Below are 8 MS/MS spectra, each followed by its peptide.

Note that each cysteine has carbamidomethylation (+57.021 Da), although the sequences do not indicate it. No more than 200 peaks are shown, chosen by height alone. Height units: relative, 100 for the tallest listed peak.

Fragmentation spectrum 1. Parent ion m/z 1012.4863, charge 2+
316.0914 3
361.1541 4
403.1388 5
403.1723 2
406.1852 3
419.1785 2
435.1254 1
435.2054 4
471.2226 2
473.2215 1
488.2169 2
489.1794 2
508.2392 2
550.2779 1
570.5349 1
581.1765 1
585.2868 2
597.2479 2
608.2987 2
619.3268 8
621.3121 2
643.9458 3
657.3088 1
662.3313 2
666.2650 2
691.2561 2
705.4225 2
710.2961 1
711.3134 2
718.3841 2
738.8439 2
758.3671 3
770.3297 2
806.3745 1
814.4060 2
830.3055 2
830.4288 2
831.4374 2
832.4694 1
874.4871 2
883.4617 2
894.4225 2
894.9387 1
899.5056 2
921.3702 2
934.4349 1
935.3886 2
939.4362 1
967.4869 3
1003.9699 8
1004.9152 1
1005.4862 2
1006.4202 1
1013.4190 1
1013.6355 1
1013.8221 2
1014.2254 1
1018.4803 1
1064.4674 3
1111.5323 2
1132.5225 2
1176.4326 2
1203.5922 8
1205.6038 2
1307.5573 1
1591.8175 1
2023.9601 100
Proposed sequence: CTASCLKNEELVALCQK [firm]
Precursor error: +2.2 ppm
Measured neutral mass: 2022.958 Da
Annotation:
435.2054,y3
597.2479,b10^2
619.3268,y5
718.3841,y6
738.8439,b13^2
939.4362,b16^2
1003.9699,p-NH3^2
1064.4674,b9
1203.5922,y10
2023.9601,p

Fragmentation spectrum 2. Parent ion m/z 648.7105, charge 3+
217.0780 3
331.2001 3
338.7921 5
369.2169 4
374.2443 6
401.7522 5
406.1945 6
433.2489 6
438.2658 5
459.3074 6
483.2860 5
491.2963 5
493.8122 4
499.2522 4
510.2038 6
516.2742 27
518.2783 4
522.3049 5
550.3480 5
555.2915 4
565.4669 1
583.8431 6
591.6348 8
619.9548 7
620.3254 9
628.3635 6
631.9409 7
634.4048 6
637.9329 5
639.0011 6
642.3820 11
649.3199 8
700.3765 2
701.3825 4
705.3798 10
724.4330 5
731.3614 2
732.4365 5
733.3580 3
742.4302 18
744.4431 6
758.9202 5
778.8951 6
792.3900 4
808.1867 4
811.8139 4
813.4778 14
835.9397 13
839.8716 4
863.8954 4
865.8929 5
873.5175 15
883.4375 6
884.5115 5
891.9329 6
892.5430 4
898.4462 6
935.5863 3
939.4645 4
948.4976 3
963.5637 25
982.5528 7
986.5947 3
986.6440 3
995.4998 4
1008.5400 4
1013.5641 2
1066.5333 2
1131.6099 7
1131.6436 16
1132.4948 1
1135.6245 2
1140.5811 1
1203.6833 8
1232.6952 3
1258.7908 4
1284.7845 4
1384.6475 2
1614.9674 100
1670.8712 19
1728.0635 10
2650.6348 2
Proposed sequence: SELPIRPVAPAALLANPSK [good]
Precursor error: -5.5 ppm
Measured neutral mass: 1943.110 Da
Annotation:
217.0780,b2
331.2001,y3
491.2963,y10^2
499.2522,y5-NH3
516.2742,y5
522.3049,b10-NH3^2
634.4048,internal PIRPVA
724.4330,y7-H2O
742.4302,y7
813.4778,y8
884.5115,y9
963.5637,b9
1131.6436,b11
1614.9674,y16
1728.0635,y17

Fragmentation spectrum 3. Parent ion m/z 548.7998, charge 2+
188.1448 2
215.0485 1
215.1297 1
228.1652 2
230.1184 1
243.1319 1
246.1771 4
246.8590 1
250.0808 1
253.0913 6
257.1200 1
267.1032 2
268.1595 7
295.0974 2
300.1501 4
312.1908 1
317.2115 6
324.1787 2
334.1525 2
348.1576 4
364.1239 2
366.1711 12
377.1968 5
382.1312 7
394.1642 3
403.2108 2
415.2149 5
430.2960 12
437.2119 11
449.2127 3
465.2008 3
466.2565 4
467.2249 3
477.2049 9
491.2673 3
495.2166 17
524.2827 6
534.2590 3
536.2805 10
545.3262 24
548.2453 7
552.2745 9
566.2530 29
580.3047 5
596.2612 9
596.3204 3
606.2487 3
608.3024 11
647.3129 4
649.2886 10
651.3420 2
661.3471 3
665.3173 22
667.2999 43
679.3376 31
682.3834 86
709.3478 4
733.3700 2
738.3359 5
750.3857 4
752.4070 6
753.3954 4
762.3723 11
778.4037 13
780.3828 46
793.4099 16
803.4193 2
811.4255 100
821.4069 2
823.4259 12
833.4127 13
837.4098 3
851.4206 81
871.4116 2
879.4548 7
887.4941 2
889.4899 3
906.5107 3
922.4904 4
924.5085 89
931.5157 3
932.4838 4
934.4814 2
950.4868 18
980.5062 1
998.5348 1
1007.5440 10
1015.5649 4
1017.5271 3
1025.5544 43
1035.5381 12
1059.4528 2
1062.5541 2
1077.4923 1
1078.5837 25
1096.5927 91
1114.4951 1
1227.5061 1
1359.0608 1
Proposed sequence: ATLEHDLAVK [firm]
Precursor error: -6.7 ppm
Measured neutral mass: 1095.585 Da
Annotation:
243.1319,internal LE
246.1771,y2
253.0913,internal HD
334.1525,b6^2
364.1239,internal EHD-H2O
382.1312,internal EHD
415.2149,b4
430.2960,y4
437.2119,internal HDLA
495.2166,internal LEHD
524.2827,a5
534.2590,b5-H2O
545.3262,y5
552.2745,b5
649.2886,b6-H2O
667.2999,b6
682.3834,y6
762.3723,b7-H2O
780.3828,b7
793.4099,y7-H2O
811.4255,y7
823.4259,a8
833.4127,b8-H2O
851.4206,b8
922.4904,a9
924.5085,y8
932.4838,b9-H2O
950.4868,b9
1007.5440,y9-H2O
1025.5544,y9
1096.5927,p

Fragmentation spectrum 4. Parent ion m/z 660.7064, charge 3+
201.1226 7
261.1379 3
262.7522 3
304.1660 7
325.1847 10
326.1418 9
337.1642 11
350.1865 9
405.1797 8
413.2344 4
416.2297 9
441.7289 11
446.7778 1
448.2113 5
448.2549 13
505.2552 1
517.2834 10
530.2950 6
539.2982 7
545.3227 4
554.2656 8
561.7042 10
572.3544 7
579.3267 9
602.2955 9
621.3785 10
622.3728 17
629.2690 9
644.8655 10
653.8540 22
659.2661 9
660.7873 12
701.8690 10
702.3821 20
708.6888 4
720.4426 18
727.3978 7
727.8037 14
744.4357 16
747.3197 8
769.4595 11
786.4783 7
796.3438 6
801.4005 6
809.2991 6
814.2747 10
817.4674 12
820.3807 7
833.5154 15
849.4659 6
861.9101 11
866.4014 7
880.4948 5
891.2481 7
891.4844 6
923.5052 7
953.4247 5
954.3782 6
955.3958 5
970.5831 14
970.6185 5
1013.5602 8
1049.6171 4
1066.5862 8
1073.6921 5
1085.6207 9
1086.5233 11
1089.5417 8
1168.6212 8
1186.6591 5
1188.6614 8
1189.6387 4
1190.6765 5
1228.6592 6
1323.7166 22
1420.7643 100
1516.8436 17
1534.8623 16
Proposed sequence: SLFVLPHTDHLVGYIIR [firm]
Precursor error: -1.0 ppm
Measured neutral mass: 1979.097 Da
Annotation:
201.1226,b2
448.2549,b8^2
621.3785,y5
653.8540,y11-NH3^2
702.3821,y12-NH3^2
720.4426,y6
833.5154,y7
970.5831,y8
1085.6207,y9
1186.6591,y10
1323.7166,y11
1420.7643,y12
1516.8436,y13-NH3

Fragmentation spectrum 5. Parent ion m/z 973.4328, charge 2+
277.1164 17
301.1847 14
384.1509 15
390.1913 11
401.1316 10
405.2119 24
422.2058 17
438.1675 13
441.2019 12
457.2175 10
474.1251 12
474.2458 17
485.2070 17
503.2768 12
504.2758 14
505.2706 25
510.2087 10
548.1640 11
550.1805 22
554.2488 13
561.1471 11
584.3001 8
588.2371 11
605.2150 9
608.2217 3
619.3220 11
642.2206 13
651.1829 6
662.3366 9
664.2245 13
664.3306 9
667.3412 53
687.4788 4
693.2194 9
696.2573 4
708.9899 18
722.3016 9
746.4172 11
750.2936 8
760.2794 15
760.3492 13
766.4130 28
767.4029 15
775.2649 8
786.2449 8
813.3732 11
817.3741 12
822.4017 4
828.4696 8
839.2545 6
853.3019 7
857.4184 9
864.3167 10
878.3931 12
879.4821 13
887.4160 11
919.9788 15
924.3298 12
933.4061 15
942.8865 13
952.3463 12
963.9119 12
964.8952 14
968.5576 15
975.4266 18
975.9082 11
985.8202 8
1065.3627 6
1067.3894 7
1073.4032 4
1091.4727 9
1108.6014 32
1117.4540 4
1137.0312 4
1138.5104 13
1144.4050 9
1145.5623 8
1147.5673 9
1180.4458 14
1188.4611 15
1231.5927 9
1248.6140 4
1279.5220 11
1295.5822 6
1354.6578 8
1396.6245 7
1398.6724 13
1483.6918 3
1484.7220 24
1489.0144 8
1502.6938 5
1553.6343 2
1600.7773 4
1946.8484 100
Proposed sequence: AM(+15.99)EDSCELDLVYVTER [firm]
Precursor error: +3.4 ppm
Measured neutral mass: 1944.851 Da
Annotation:
405.2119,y3
504.2758,y4
550.1805,b5
667.3412,y5
766.4130,y6
839.2545,b7
879.4821,y7
952.3463,b8
1180.4458,b10
1279.5220,b11
1483.6918,y12

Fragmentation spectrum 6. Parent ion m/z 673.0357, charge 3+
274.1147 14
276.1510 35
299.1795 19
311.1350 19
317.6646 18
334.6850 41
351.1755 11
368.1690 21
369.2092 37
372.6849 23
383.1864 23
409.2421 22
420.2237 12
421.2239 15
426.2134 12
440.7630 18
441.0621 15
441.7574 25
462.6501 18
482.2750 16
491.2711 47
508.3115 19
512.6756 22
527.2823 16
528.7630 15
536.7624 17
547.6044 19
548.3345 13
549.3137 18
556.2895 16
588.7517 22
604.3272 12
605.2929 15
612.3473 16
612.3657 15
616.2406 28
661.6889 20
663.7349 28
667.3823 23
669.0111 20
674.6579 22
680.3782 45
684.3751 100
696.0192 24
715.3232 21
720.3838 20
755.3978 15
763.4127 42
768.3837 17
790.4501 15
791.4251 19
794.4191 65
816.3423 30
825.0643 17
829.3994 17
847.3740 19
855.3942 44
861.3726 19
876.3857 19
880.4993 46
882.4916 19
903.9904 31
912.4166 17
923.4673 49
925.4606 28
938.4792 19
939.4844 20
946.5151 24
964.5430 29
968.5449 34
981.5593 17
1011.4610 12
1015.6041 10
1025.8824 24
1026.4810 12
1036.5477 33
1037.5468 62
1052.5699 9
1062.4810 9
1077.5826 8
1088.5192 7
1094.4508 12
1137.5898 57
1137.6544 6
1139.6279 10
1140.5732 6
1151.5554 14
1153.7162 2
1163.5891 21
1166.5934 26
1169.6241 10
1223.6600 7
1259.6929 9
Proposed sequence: KLFHGTPVTIENFLSWK [good]
Precursor error: +1.0 ppm
Measured neutral mass: 2016.085 Da
Annotation:
420.2237,y3
440.7630,b8^2
482.2750,b9-H2O^2
491.2711,b9^2
508.3115,b4-H2O
612.3473,b11^2
680.3782,y5
684.3751,b6
763.4127,b7-H2O
790.4501,b14-H2O^2
794.4191,y6
880.4993,b8
923.4673,y7
964.5430,b9-NH3
981.5593,b9
1036.5477,y8
1137.5898,y9
1223.6600,b11

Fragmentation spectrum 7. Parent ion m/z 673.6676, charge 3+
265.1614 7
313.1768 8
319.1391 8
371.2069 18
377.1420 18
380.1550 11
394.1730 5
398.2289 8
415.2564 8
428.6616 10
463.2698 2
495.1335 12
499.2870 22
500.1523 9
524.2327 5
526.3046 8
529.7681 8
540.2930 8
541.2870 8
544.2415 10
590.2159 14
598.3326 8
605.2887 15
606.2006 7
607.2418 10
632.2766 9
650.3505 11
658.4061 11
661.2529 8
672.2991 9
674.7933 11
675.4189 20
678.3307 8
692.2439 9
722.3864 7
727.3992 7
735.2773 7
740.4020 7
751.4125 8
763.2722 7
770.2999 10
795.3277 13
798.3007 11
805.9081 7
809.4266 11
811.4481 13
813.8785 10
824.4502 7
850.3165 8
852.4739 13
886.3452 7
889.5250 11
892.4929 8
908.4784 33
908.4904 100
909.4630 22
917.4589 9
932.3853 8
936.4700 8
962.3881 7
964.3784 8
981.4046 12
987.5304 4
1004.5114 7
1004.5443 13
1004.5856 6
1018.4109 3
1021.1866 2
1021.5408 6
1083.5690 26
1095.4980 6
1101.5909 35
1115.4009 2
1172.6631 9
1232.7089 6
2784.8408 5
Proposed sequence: ANTM(+15.99)SNYSLLPASLLDHR [good]
Precursor error: -4.0 ppm
Measured neutral mass: 2017.981 Da
Annotation:
540.2930,y4
722.3864,y6-H2O
740.4020,y6
798.3007,b7
811.4481,y7
908.4904,y8
917.4589,y16^2
981.4046,b9-NH3
1004.5443,y9-NH3

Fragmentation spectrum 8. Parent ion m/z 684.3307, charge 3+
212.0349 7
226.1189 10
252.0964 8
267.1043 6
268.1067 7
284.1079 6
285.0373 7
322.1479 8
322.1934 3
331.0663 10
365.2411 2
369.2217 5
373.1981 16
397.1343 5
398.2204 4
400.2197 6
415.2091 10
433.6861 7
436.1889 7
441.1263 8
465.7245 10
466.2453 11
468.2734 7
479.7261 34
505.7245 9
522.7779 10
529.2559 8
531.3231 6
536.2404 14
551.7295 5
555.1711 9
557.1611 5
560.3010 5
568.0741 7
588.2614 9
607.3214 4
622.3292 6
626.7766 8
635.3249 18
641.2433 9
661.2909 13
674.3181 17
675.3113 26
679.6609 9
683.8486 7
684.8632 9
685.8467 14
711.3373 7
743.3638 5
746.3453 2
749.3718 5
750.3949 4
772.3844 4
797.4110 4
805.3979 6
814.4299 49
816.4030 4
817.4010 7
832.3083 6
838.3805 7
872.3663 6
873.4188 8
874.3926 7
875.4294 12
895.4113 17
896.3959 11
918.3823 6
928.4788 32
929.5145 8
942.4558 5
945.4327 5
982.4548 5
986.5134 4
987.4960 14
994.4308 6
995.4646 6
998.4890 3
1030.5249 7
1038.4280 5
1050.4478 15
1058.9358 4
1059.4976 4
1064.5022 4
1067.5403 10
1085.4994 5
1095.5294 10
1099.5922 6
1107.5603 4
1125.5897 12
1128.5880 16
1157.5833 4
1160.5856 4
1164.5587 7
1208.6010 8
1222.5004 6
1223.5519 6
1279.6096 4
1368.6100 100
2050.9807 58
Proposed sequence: RVEYSHGEVVGYDCKPR [good]
Precursor error: +0.6 ppm
Measured neutral mass: 2049.970 Da
Annotation:
415.2091,b7^2
479.7261,b8^2
529.2559,b9^2
560.3010,y4
607.3214,a5
635.3249,b5
675.3113,y5
743.3638,y13-H2O^2
746.3453,b13^2
772.3844,b6
838.3805,y6
895.4113,y7
1279.6096,y11
2050.9807,p

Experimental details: In terms of species, the sample is from Mus musculus. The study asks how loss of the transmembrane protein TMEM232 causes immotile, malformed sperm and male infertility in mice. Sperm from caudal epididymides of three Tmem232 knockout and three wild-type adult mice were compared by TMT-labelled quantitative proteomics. The enzyme used for digestion was trypsin. Instrument = timsTOF Pro. Fragment peaks have been charge-reduced to 1+ wherever their charge could be determined.